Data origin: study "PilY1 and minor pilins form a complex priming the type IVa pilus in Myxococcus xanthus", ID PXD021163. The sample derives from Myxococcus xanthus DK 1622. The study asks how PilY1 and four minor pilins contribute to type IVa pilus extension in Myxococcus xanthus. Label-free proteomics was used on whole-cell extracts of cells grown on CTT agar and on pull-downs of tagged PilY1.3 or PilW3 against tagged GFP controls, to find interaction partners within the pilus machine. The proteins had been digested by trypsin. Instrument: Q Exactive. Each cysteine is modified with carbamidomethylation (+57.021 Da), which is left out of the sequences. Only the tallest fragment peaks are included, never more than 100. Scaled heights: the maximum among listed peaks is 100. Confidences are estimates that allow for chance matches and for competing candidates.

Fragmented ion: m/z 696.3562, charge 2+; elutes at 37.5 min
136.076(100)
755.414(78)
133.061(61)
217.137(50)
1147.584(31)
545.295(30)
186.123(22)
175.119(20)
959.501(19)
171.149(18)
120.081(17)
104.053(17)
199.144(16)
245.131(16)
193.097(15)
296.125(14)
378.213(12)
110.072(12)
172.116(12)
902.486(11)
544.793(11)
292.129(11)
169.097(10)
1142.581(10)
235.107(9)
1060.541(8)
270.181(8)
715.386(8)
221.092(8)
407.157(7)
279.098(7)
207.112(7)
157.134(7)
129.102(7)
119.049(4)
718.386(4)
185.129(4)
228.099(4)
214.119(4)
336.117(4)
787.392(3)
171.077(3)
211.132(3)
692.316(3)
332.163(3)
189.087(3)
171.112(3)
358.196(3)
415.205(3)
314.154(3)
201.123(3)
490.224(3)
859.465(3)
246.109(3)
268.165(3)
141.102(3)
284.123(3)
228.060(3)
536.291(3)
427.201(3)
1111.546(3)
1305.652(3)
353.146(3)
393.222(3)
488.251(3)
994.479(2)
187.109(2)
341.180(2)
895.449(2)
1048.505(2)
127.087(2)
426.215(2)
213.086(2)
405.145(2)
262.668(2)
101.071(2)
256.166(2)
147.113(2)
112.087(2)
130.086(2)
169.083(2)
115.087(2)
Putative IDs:
- MLSTGFPNANAIR (low, 50%)
- MLSTGFPNANALR (low, 50%)
Leucine and isoleucine cannot be told apart here.
Marked peaks (first sequence): 755.414 (y7), 217.137 (a2), 1147.584 (y11), 175.119 (y1), 959.501 (y9), 120.081 (Imm-F), 104.053 (Imm-M), 245.131 (b2), 378.213 (y7++), 902.486 (y8), 1060.541 (y10), 228.099 (int(STG-H2O)), 332.163 (b3), 415.205 (b4-H2O), 314.154 (b3-H2O), 490.224 (b5), 246.109 (int(STG)), 112.087 (Imm-R-NH3)